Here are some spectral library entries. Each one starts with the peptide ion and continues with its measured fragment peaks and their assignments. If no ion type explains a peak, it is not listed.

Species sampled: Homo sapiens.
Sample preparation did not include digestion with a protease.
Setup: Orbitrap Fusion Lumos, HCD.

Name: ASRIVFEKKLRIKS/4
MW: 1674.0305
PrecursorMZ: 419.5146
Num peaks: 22
120.081 100 immonium F
315.177 59 b3
383.576 18 y9³⁺
400.266 22 a4
428.261 69 b4
428.295 30 y7-NH3²⁺
436.805 53 y7²⁺
492.322 34 y8-H2O²⁺
499.335 23 a5
501.331 30 y8²⁺
506.328 18 y12³⁺
511.371 24 int KLRI
524.002 21 b13³⁺
524.334 27 b13³⁺+i
527.330 80 b5
535.339 89 y13³⁺
574.861 90 y9²⁺
616.414 54 y5
674.399 27 b6
744.509 63 y6
803.439 20 b7
872.604 19 y7
Posterior probability: 99%